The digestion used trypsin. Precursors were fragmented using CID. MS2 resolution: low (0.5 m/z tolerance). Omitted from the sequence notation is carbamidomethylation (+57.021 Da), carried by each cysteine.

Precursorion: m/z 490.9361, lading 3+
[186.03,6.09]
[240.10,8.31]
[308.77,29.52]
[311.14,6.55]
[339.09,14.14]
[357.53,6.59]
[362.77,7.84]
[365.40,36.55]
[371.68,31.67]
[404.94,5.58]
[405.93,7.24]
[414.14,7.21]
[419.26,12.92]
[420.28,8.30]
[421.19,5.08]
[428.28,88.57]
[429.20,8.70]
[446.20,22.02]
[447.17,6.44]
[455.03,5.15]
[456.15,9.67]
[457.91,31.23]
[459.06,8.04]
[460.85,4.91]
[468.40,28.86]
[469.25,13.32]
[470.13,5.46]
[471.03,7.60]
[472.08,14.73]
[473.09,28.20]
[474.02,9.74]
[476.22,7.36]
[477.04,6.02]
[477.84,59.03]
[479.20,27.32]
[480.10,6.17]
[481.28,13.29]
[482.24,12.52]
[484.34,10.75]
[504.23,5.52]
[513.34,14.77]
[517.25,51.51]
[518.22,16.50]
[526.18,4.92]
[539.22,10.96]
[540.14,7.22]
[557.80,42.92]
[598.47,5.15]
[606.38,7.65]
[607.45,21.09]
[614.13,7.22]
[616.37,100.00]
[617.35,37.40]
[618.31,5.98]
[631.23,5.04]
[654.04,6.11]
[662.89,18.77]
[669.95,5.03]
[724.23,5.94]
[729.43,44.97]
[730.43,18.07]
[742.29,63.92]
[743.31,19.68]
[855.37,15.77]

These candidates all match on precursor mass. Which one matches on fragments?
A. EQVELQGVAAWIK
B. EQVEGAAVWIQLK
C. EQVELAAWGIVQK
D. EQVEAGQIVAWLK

Select D (EQVEAGQIVAWLK). Series b and y, matched ions: 5 for A, 5 for B, 6 for C and 14 for D.

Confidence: 99%
Fragment annotation: 240.10: b2-H2O | 308.77: y5²⁺ | 339.09: b3-H2O | 362.77: b7-H2O²⁺ | 365.40: y6²⁺ | 371.68: b7²⁺ | 419.26: b8-H2O²⁺ | 428.28: b8²⁺ | 446.20: y3 | 447.17: y3 iso1 | 457.91: y8²⁺ | 477.84: b9²⁺ | 504.23: b10-H2O²⁺ | 513.34: b10²⁺ | 517.25: y4 | 518.22: y4 iso1 | 539.22: b5-H2O | 557.80: y10²⁺ | 606.38: b11²⁺ | 607.45: y11²⁺ | 614.13: b6 | 616.37: y5 | 617.35: y5 iso1 | 729.43: y6 | 730.43: y6 iso1 | 742.29: b7 | 743.31: b7 iso1 | 855.37: b8